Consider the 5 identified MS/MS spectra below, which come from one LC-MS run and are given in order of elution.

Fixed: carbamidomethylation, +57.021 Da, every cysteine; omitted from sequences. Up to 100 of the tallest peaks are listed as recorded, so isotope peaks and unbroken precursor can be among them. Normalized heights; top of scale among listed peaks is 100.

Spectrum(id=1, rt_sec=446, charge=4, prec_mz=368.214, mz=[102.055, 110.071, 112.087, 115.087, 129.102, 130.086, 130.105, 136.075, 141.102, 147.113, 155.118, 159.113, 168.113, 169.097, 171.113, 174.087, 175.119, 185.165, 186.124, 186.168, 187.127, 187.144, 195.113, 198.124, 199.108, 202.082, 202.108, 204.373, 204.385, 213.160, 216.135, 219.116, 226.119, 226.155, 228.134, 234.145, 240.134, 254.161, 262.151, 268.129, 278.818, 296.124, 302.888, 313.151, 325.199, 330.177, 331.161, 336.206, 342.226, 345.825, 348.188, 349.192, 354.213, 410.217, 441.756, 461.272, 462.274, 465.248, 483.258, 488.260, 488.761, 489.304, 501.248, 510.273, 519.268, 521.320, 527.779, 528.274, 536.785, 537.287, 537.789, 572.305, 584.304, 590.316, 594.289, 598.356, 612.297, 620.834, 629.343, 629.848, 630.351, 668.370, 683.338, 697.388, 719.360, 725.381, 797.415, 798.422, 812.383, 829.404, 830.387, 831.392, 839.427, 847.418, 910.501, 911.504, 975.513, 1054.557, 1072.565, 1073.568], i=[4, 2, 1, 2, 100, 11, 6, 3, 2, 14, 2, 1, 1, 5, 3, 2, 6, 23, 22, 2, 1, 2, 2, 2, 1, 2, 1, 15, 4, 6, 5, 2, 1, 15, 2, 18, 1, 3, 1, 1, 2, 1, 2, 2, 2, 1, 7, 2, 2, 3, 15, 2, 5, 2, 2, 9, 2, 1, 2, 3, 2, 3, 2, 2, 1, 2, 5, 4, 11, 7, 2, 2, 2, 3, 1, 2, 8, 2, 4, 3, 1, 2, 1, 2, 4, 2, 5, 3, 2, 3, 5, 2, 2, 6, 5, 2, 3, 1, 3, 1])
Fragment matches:
y1+ 147.11
y2+ 234.15
y3+ 348.19
y4+ 461.27
y5+ 590.32
y6+ 719.36
y7+ 847.42
y8+ 975.51
y8++ 488.26
y9+ 1072.57
y9++ 536.79
y11++ 629.34
b2+ 213.16
y1-H2O+ 129.10
y1-NH3+ 130.09
y2-H2O+ 216.14
y3-H2O+ 330.18
y3-NH3+ 331.16
y5-H2O+ 572.31
y7-H2O+ 829.40
y7-NH3+ 830.39
y9-H2O+ 1054.56
y9-H2O++ 527.78
y9-NH3++ 528.27
y11-NH3++ 620.83
a2+ 185.17
internal PKQ 354.21
internal PKQE 483.26
internal PKQEE 612.30
internal PKQEEL 725.38
imm(E) 102.06
y1-H2O+ M+1 130.11
a2+ M+1 186.17
y3+ M+1 349.19
y4+ M+1 462.27
y8++ M+1 488.76
y9++ M+1 537.29
y9++ M+2 537.79
y11++ M+1 629.85
y11++ M+2 630.35
y7-NH3+ M+1 831.39
y9+ M+1 1073.57
Possible peptides:
1. VLGKPKQEELNSK, probability 0.99
Elemental formula: C64H112N18O21 | Neutral mass: 1468.827 Da

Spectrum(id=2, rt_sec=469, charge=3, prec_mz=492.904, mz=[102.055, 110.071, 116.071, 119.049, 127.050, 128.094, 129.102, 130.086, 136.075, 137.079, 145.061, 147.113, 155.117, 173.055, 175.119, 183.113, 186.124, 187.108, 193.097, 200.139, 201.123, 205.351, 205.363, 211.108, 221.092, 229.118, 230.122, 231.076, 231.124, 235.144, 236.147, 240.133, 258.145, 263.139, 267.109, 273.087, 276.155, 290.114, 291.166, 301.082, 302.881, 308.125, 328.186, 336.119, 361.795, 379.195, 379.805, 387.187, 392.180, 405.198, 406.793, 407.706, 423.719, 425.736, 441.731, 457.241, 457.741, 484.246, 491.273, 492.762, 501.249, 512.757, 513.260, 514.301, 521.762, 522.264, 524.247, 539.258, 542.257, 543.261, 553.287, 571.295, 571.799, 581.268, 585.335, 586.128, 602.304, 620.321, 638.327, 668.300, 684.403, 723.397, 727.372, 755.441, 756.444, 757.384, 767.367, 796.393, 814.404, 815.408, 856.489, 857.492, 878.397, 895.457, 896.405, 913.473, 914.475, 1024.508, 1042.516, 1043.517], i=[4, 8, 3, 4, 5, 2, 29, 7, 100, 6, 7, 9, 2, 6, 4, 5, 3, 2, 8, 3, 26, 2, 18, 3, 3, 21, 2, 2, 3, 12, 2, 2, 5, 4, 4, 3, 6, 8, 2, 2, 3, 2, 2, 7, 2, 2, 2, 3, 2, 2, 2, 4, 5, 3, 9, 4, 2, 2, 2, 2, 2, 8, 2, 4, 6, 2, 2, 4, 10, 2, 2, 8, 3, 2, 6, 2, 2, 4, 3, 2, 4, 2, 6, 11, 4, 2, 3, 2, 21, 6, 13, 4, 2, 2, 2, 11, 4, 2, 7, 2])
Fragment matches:
y1+ 147.11
y2+ 276.16
y3+ 405.20
y4+ 542.26
y6+ 727.37
y7+ 814.40
y7++ 407.71
y8+ 913.47
y8++ 457.24
y9+ 1042.52
y9++ 521.76
y10++ 571.30
b2+ 173.06
b3+ 336.12
y1-H2O+ 129.10
y1-NH3+ 130.09
y2-H2O+ 258.15
y3-H2O+ 387.19
y4-H2O+ 524.25
y7-H2O+ 796.39
y8-H2O+ 895.46
y9-H2O+ 1024.51
y9-H2O++ 512.76
a2+ 145.06
a3+ 308.13
internal GK 186.12
internal VS 187.11
internal GY-CO 193.10
internal VE-CO 201.12
internal VE-H2O 211.11
internal GY 221.09
internal VE 229.12
internal YV-CO 235.14
internal YV 263.14
internal HE 267.11
internal VEV 328.19
internal YVE 392.18
imm(E) 102.06
imm(H) 110.07
imm(Y) 136.08
imm(Y) M+1 137.08
internal VE M+1 230.12
internal YV-CO M+1 236.15
y8++ M+1 457.74
y9-H2O++ M+1 513.26
y9++ M+1 522.26
y4+ M+1 543.26
y10++ M+1 571.80
y7+ M+1 815.41
y8+ M+1 914.48
y9+ M+1 1043.52
Possible peptides:
1. DGYVEVSGKHEEK, probability 0.99
Elemental formula: C63H97N17O24 | Neutral mass: 1475.690 Da

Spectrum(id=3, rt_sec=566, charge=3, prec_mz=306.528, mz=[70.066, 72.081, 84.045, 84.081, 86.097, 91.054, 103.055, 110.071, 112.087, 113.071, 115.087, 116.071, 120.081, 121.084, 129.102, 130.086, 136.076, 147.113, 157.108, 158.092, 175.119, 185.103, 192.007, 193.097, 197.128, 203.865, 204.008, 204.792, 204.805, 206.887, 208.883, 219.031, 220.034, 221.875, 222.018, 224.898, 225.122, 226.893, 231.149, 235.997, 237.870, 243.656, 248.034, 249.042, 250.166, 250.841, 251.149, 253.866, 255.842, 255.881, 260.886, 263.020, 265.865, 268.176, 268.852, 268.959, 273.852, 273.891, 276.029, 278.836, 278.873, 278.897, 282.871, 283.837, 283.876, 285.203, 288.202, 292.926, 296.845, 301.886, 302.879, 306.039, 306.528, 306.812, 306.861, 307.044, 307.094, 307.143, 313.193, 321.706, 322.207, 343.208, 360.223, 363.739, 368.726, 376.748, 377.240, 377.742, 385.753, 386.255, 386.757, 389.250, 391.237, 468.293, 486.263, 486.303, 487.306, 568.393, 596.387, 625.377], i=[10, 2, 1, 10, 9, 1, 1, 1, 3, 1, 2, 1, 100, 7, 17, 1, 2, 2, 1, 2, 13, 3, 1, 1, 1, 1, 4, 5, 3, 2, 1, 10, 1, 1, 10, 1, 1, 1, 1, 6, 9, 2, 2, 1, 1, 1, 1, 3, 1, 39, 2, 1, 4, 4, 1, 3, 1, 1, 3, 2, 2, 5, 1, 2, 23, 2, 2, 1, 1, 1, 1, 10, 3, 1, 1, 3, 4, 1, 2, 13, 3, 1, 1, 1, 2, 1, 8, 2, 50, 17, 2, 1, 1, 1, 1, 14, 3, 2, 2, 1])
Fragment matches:
y1+ 175.12
y2+ 288.20
y3+ 389.25
y4+ 486.30
y4++ 243.66
y5++ 321.71
y6++ 385.75
y1-H2O+ 157.11
y1-NH3+ 158.09
y4-H2O+ 468.29
y5-NH3+ 625.38
y5-NH3++ 313.19
y6-H2O++ 376.75
y6-NH3++ 377.24
precursor+++ 306.53
internal KR 285.20
imm(P) 70.07
imm(K-NH3) 84.08
imm(L/I) 86.10
imm(R-NH3) 112.09
imm(F) 120.08
imm(F) M+1 121.08
precursor+++ M+1 306.86
y5++ M+1 322.21
y6-NH3++ M+1 377.74
y6++ M+1 386.26
y6++ M+2 386.76
y4+ M+1 487.31
Possible peptides:
1. FKRPTLR, probability 0.99
Elemental formula: C42H72N14O9 | Neutral mass: 916.562 Da

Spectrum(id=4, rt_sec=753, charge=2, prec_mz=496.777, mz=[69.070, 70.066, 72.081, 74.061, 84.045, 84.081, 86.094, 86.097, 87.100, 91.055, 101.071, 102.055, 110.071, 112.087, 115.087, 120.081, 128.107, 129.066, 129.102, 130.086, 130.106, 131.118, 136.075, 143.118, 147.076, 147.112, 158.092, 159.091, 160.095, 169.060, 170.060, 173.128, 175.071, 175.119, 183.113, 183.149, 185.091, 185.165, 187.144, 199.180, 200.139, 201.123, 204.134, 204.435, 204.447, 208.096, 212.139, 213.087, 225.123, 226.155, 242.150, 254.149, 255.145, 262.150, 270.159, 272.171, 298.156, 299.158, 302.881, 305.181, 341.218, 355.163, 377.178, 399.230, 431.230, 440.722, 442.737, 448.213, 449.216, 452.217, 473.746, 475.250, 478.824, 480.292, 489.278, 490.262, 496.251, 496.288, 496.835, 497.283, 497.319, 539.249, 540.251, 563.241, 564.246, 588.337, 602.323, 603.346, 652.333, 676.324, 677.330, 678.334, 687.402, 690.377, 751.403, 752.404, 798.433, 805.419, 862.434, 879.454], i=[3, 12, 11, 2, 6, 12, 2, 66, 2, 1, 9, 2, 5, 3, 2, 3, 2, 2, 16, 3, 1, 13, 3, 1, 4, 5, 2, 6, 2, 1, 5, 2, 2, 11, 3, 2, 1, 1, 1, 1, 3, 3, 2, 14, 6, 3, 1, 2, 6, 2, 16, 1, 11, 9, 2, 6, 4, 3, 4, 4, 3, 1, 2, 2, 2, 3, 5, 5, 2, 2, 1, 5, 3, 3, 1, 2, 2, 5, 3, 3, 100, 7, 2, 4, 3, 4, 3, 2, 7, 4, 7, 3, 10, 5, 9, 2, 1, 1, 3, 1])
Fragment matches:
y1+ 147.11
y2+ 204.13
y3+ 305.18
y4+ 452.22
y5+ 539.25
y6+ 652.33
y7+ 751.40
y8+ 879.45
b2+ 242.15
b3+ 341.22
y1-H2O+ 129.10
y1-NH3+ 130.09
y5-CH4SO+ 475.25
y6-CH4SO+ 588.34
y7-CH4SO+ 687.40
y8-NH3+ 862.43
y8-H2O++ 431.23
b2-NH3+ 225.12
imm(V) 72.08
imm(T) 74.06
imm(Q-NH3) 84.05
imm(K-NH3) 84.08
imm(L/I) 86.10
imm(Q) 101.07
imm(L/I) M+1 87.10
y1-H2O+ M+1 130.11
y5+ M+1 540.25
y7+ M+1 752.40
Possible peptides:
1. IQVLSM[+15.9949]TGK, probability 0.99
Elemental formula: C42H77N11O14S | Neutral mass: 991.539 Da

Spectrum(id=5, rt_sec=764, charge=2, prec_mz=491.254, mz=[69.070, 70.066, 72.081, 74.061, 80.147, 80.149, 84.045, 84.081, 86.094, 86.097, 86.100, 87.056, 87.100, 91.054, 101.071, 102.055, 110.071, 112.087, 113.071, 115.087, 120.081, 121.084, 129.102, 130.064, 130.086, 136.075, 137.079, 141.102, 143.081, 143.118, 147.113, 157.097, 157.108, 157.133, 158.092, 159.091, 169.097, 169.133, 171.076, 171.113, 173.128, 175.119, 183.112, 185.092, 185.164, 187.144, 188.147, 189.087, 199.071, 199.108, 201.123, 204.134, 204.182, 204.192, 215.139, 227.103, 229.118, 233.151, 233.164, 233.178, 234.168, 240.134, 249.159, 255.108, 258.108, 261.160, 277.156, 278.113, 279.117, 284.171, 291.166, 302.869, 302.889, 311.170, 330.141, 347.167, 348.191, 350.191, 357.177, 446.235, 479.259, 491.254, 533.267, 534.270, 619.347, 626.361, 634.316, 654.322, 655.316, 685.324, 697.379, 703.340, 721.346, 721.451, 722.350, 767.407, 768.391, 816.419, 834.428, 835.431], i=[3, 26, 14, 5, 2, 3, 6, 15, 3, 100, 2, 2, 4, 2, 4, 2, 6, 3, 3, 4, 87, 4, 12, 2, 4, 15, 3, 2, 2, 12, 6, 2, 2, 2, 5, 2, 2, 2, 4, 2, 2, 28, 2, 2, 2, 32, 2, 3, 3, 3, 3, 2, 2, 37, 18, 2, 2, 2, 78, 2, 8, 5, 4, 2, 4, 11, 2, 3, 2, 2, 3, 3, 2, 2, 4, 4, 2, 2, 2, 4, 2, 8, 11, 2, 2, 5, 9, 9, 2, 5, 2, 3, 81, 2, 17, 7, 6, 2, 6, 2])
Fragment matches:
y1+ 175.12
y3+ 347.17
y4+ 446.24
y5+ 533.27
y6+ 634.32
y7+ 721.35
y8+ 834.43
b2+ 261.16
b3+ 348.19
y1-H2O+ 157.11
y1-NH3+ 158.09
y3-NH3+ 330.14
y7-H2O+ 703.34
y8-H2O+ 816.42
a2+ 233.16
precursor++ 491.25
internal VG-CO 129.10
internal VG 157.10
internal ST-H2O 171.08
internal LS-CO 173.13
internal LS-H2O 183.11
internal ST 189.09
internal LS 201.12
imm(V) 72.08
imm(T) 74.06
imm(L/I) 86.10
imm(R-NH3) 112.09
imm(F) 120.08
imm(L/I) M+1 87.10
imm(F) M+1 121.08
a2+ M+1 234.17
y5+ M+1 534.27
y7+ M+1 722.35
y8+ M+1 835.43
Possible peptides:
1. FLSTSVGDR, probability 0.99
Elemental formula: C42H68N12O15 | Neutral mass: 980.493 Da

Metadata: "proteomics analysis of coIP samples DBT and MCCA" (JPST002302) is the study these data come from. This sample is of Mus musculus origin. Experimental condition: genotype: wild type; treatment: IgG control pull-down. Enzyme: trypsin. How were the spectra acquired? On Q Exactive, using HCD.